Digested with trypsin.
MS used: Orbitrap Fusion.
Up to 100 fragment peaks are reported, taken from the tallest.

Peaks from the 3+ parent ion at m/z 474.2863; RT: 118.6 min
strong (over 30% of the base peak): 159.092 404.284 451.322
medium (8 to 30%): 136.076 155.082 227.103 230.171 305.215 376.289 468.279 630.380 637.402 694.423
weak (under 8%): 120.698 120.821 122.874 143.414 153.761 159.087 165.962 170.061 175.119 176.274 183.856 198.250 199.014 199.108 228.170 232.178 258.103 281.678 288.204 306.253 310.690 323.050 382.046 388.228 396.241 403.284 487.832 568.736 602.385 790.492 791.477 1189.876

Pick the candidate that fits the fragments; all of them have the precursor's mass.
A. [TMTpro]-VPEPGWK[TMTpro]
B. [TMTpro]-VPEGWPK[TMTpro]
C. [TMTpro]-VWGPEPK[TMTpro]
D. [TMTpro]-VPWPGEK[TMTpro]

Selected: A, [TMTpro]-VPEPGWK[TMTpro]. Count of matched b and y ions: 7 for A, 5 for B, 2 for C and 2 for D.

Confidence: 98%
Peak labels: internal PG at 155.082, W immonium at 159.092, internal PE-CO at 199.108, internal PE at 227.103, tag ion at 305.215, y2-NH3++ at 310.690, a1 at 376.289, y4++ at 396.241, b1 at 404.284, y1 at 451.322, precursor-H2O+++ at 468.279, a3 at 602.385, b3 at 630.380, y2 at 637.402, y3 at 694.423, y4 at 791.477